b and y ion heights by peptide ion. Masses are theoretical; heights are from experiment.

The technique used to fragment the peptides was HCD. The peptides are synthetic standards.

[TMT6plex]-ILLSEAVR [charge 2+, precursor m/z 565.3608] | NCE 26
175.1190,"100" (y1)
274.1874,"6" (y2)
343.2543,"77" (b1)
345.2245,"81" (y3)
456.3383,"36" (b2)
561.2991,"21" (y5)
569.4224,"25" (b3)
656.4544,"9" (b4)
674.3832,"27" (y6)
785.4970,"88" (b5)
787.4672,"86" (y7)
856.5341,"82" (b6)
955.6025,"66" (b7)

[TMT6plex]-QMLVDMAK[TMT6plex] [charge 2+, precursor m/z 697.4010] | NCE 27
358.2288,"58" (b1)
376.2757,"32" (y1)
447.3128,"23" (y2)
489.2693,"32" (b2)
578.3533,"100" (y3)
602.3533,"39" (b3)
693.3802,"49" (y4)
701.4218,"37" (b4)
792.4487,"34" (y5)
816.4487,"70" (b5)
905.5328,"22" (y6)
947.4892,"12" (b6)
1018.5263,"11" (b7)
1036.5732,"28" (y7)

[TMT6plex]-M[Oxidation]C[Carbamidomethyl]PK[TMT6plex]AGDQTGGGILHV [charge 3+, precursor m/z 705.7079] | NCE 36
255.1452,"100" (y2)
368.2292,"14" (y3)
377.2056,"3" (b1)
496.2771,"7" (b4++)
527.2698,"5" (y11++)
531.7957,"5" (b5++)
537.2363,"3" (b2)
538.3348,"1" (y5)
560.3064,"2" (b6++)
595.3562,"1" (y6)
617.8199,"22" (b7++)
681.8491,"8" (b8++)
732.3730,"5" (b9++)
760.8837,"3" (b10++)
789.3945,"8" (b11++)
817.9052,"84" (b12++)
869.9590,"3" (y15++)
874.4472,"59" (b13++)
881.4839,"3" (y9)
930.9893,"38" (b14++)
1234.6324,"2" (b7)

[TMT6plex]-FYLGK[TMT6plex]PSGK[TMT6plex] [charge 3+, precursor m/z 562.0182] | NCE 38
309.1946,"3" (y4++)
376.2757,"12" (y1)
377.2386,"37" (b1)
433.2972,"12" (y2)
487.8236,"8" (y5++)
516.3343,"34" (y6++)
520.3292,"35" (y3)
534.3363,"57" (b5++)
540.3019,"28" (b2)
572.8763,"32" (y7++)
617.3820,"100" (y4)
626.3787,"5" (b7++)
653.3860,"14" (b3)
654.4080,"45" (y8++)
710.4075,"6" (b4)
1031.6614,"3" (y6)
1067.6654,"2" (b5)

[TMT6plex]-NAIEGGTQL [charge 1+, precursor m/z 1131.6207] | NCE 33
260.1605,"3" (y2)
344.2131,"40" (b1)
415.2502,"100" (b2)
475.2511,"2" (y5)
528.3343,"95" (b3)
604.2937,"2" (y6)
657.3769,"91" (b4)
714.3984,"32" (b5)
717.3777,"1" (y7)
771.4199,"33" (b6)
872.4675,"32" (b7)
1000.5261,"29" (b8)

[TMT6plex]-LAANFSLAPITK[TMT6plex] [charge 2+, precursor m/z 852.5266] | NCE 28
343.2543,"36" (b1)
376.2757,"24" (y1)
414.2914,"33" (b2)
477.3234,"23" (y2)
485.3285,"27" (b3)
590.4075,"2" (y3)
599.3714,"24" (b4)
687.4603,"100" (y4)
746.4398,"26" (b5)
758.4974,"40" (y5)
833.4719,"21" (b6)
871.5814,"14" (y6)
946.5559,"29" (b7)
958.6135,"21" (y7)
1017.5930,"58" (b8)
1105.6819,"10" (y8)
1219.7247,"12" (y9)
1227.7299,"6" (b10)
1290.7620,"8" (y10)
1328.7776,"4" (b11)
1361.7991,"12" (y11)

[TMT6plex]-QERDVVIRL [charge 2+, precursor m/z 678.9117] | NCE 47
132.1019,"6" (y1)
288.2030,"31" (y2)
358.2288,"41" (b1)
379.7034,"100" (b4++)
401.2871,"6" (y3)
429.2375,"21" (b5++)
478.7718,"18" (b6++)
487.2714,"31" (b2)
500.3555,"10" (y4)
535.3138,"8" (b7++)
599.4239,"41" (y5)
613.3644,"7" (b8++)
643.3725,"10" (b3)
714.4509,"8" (y6)
758.3994,"27" (b4)
857.4678,"14" (b5)
956.5363,"17" (b6)

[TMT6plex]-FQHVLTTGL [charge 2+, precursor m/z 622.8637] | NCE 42
132.1019,"4" (y1)
189.1234,"8" (y2)
290.1711,"4" (y3)
370.7187,"1" (y7++)
371.2159,"20" (b4++)
377.2386,"15" (b1)
427.7579,"4" (b5++)
504.3028,"4" (y5)
505.2972,"100" (b2)
642.3561,"81" (b3)
741.4245,"13" (b4)
854.5086,"2" (b5)

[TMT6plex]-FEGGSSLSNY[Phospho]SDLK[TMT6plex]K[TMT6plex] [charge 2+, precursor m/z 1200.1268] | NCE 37
376.2757,"73" (y1)
377.2386,"48" (b1)
506.2812,"62" (b2)
563.3027,"19" (b3)
620.3242,"23" (b4)
707.3562,"28" (b5)
733.5336,"39" (y2)
794.3882,"36" (b6)
846.6177,"100" (y3)
846.9523,"10" (y10++)
907.4723,"24" (b7)
961.6447,"12" (y4)
994.5043,"10" (b8)
1012.4926,"13" (b14++)
1048.6766,"17" (y5)
1108.5472,"15" (b9)
1492.7812,"18" (y8)
1553.6359,"22" (b12)
1893.9723,"7" (y13)

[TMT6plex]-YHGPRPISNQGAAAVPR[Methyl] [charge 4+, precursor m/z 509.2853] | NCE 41
189.1346,"29" (y1)
193.1315,"1" (y3++)
264.1686,"2" (y5++)
265.6499,"94" (b2++)
280.8275,"4" (b5+++)
286.1874,"61" (y2)
294.1606,"8" (b3++)
313.1784,"4" (b6+++)
342.6870,"2" (b4++)
350.8730,"7" (b7+++)
379.8837,"5" (b8+++)
385.2558,"34" (y3)
392.2272,"6" (y8++)
393.2336,"27" (b1)
417.8980,"29" (b9+++)
420.7375,"13" (b5++)
449.2487,"5" (y9++)
450.9249,"5" (y13+++)
456.2929,"81" (y4)
460.5842,"1" (b10+++)
469.2639,"5" (b6++)
479.5914,"5" (b11+++)
525.8060,"22" (b7++)
527.3300,"100" (y5)
530.2924,"17" (b2)
569.3220,"30" (b8++)
583.6513,"4" (b15+++)
587.3139,"12" (b3)
598.3671,"31" (y6)
626.3434,"86" (b9++)
655.3886,"43" (y7)
690.3727,"13" (b10++)
718.8834,"23" (b11++)
754.4020,"3" (b12++)
783.4471,"2" (y8)

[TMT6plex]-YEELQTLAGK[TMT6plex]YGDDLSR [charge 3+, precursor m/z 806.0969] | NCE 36
175.1190,"50" (y1)
262.1510,"8" (y2)
375.2350,"100" (y3)
393.2336,"20" (b1)
490.2620,"67" (y4)
522.2761,"23" (b2)
591.8195,"5" (y8++)
605.2889,"3" (y5)
620.3302,"16" (y9++)
651.3187,"53" (b3)
655.8488,"20" (y10++)
662.3104,"14" (y6)
712.3907,"12" (y11++)
762.9146,"16" (y12++)
764.4028,"44" (b4)
796.4584,"25" (b10++)
825.3737,"20" (y7)
826.9439,"9" (y13++)
877.9901,"5" (b11++)
883.4859,"14" (y14++)
892.4614,"34" (b5)
906.5009,"6" (b12++)
948.0072,"14" (y15++)
964.0143,"45" (b13++)
993.5090,"31" (b6)
1012.5285,"20" (y16++)
1021.5278,"75" (b14++)
1078.0698,"5" (b15++)
1106.5931,"11" (b7)
1121.5858,"39" (b16++)
1177.6302,"17" (b8)
1234.6517,"5" (b9)
1239.6531,"20" (y9)
1310.6902,"17" (y10)
1423.7743,"5" (y11)
1524.8219,"8" (y12)

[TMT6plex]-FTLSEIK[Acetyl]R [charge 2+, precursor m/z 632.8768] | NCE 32
175.1190,"100" (y1)
345.2245,"9" (y2)
377.2386,"59" (b1)
458.3085,"56" (y3)
478.2863,"28" (b2)
545.8209,"4" (b7++)
587.3511,"8" (y4)
591.3704,"28" (b3)
674.3832,"26" (y5)
678.4024,"21" (b4)
787.4672,"20" (y6)
807.4450,"92" (b5)
888.5149,"42" (y7)
920.5291,"47" (b6)
1090.6345,"27" (b7)

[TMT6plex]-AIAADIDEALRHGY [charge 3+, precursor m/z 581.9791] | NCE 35
182.0812,"5" (y1)
239.1026,"6" (y2)
301.2073,"7" (b1)
323.1770,"2" (y5++)
358.6956,"4" (y6++)
376.1616,"10" (y3)
414.2914,"16" (b2)
423.2169,"5" (y7++)
480.7303,"5" (y8++)
485.3285,"28" (b3)
532.2626,"10" (y4)
537.2723,"4" (y9++)
556.3656,"21" (b4)
645.3467,"16" (y5)
671.3926,"100" (b5)
684.8879,"14" (b11++)
716.3839,"20" (y6)
722.3650,"1" (y13++)
753.4173,"2" (b12++)
781.9280,"1" (b13++)
784.4766,"5" (b6)
845.4265,"16" (y7)
899.5035,"11" (b7)
960.4534,"22" (y8)
1028.5461,"1" (b8)
1073.5375,"2" (y9)

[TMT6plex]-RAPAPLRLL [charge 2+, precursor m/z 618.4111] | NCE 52
132.1019,"14" (y1)
245.1860,"18" (y2)
313.2028,"41" (b4++)
361.7292,"91" (b5++)
386.2713,"100" (b1)
401.2871,"15" (y3)
418.2712,"6" (b6++)
457.3084,"21" (b2)
554.3612,"15" (b3)
611.4239,"26" (y5)
625.3983,"49" (b4)
682.4610,"11" (y6)
722.4510,"9" (b5)
779.5138,"36" (y7)
835.5352,"28" (b6)
850.5509,"26" (y8)